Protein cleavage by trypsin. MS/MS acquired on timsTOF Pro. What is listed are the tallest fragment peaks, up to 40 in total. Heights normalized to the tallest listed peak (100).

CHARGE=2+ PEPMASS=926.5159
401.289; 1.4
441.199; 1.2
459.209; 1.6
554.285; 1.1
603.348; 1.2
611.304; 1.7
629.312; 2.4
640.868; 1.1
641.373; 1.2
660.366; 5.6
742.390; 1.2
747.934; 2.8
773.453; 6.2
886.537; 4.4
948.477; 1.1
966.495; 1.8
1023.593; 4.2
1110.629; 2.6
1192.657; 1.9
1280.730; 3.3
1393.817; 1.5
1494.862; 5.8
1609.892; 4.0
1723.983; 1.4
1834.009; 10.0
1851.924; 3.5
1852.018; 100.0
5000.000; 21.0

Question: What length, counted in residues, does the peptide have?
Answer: Length: 17 residues.

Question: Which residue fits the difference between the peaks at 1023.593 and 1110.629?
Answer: The difference is 87.036, which corresponds to serine (S), residue mass 87.032.

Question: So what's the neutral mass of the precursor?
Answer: A neutral mass of 1851.017 Da follows from (m/z − 1.00728) × 2.

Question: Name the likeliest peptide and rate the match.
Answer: ELDTLGLSHLIGSDLLR (99%)

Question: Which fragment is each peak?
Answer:
| m/z | ion |
|---|---|
| 401.289 | y3 |
| 441.199 | b4-H2O |
| 459.209 | b4 |
| 554.285 | b5-H2O |
| 603.348 | y5 |
| 611.304 | b6-H2O |
| 629.312 | b6 |
| 640.868 | y12++ |
| 641.373 | y12++ 13C |
| 660.366 | y6 |
| 742.390 | b7 |
| 747.934 | y14++ |
| 773.453 | y7 |
| 886.537 | y8 |
| 948.477 | b9-H2O |
| 966.495 | b9 |
| 1023.593 | y9 |
| 1110.629 | y10 |
| 1192.657 | b11 |
| 1280.730 | y12 |
| 1393.817 | y13 |
| 1494.862 | y14 |
| 1609.892 | y15 |
| 1852.018 | precursor |

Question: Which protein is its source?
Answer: Nucleolar protein 10 (EDS130_LOCUS13058, A0A814ECX5, Adineta ricciae), residues 379 to 395 (not unique: other genes encoding it, 4).

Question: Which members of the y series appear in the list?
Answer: y3, y5, y6, y7, y8, y9, y10, y12, y13, y14 and y15.